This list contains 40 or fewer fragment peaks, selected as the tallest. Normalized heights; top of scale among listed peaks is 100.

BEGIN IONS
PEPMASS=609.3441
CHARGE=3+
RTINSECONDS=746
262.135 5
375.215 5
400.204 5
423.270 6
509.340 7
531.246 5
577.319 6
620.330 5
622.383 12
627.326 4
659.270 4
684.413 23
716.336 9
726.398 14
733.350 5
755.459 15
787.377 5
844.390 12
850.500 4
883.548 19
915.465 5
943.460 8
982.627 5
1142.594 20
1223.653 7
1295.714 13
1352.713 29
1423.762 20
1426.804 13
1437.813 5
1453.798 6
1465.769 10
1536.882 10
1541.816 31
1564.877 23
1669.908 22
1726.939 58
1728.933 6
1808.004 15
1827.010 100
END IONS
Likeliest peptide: VGKDMANQVKAPLVLKD 0.99
Modified residues: none | Chemical formula: C80H140N22O24S | Calculated monoisotopic mass: 1825.0132 Da | Explained intensity: 58% | Bond coverage: 14 of 16 | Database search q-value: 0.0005 | From protein: Parkinson disease protein 7 homolog (Park7, Q99LX0) | Organism: Mus musculus | Residues the ladder does not order: A6-N7, K16-D17
Fragment annotation:
  262.14 y2
  375.22 y3
  531.25 b5
  620.33 b12^2+
  684.41 y6
  716.34 b7
  726.40 b14^2+
  755.46 y7
  844.39 b8
  883.55 y8
  915.47 a9
  943.46 b9
  982.63 y9
  1142.59 b11
  1352.71 b13
  1426.80 y13
  1536.88 a15
  1541.82 y14
  1564.88 b15
  1669.91 y15
  1726.94 y16

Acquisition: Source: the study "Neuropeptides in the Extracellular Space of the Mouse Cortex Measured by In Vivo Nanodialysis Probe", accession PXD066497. organism=Mus musculus. Dialysate: collected in capillaries, C18 ZipTip cleanup. Tissue: three-step extraction (water, acidified acetone, 0.25% formic acid). nanoElute C18 column (75 µm x 150 mm), 0.1% formic acid/acetonitrile gradient, timsTOF Pro, DDA-PASEF or PRM-PASEF. The peptides were not produced by a protease digestion step. Run on timsTOF Pro.